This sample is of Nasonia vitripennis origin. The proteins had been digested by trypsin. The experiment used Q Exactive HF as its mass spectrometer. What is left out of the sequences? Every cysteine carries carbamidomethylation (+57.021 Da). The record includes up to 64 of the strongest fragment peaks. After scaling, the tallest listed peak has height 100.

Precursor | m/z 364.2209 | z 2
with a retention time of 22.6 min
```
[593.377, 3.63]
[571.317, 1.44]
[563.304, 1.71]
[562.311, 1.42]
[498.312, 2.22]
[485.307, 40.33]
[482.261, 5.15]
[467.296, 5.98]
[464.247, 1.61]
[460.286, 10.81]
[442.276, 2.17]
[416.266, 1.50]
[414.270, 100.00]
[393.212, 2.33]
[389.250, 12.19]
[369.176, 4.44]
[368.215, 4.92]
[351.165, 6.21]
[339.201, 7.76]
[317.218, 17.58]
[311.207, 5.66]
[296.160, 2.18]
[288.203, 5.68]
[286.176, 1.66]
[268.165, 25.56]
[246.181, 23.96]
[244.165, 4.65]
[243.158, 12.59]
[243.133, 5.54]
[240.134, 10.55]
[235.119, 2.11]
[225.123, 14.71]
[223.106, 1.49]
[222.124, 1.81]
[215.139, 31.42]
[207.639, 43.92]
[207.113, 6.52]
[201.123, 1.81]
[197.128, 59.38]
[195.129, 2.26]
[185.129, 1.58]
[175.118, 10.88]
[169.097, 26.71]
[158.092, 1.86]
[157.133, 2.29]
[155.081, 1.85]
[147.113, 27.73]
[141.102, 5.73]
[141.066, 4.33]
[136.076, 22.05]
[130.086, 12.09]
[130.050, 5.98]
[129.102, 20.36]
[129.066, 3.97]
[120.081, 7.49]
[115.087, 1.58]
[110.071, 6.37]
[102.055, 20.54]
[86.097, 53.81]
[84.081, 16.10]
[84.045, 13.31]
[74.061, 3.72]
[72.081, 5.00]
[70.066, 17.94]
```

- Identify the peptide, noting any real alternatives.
  ELAPAVK
Assignment confidence: 99%
Other candidates: none in contention

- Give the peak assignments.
  70.066 -> immonium P, 72.081 -> immonium V, 84.045 -> immonium E-H2O, 84.081 -> immonium K-NH3, 86.097 -> immonium L/I, 102.055 -> a1, 129.102 -> y1-H2O, 130.086 -> y1-NH3, 141.102 -> internal-AP-CO, 147.113 -> y1, 157.133 -> internal-LA-CO, 169.097 -> internal-AP, 185.129 -> internal-LA, 207.639 -> y4(2+), 215.139 -> a2, 225.123 -> b2-H2O, 240.134 -> internal-APA, 243.133 -> b2, 243.158 -> y5(2+), 246.181 -> y2, 268.165 -> internal-PAV, 286.176 -> a3, 296.160 -> b3-H2O, 317.218 -> y3, 339.201 -> internal-APAV, 393.212 -> b4-H2O, 414.270 -> y4, 464.247 -> b5-H2O, 482.261 -> b5, 485.307 -> y5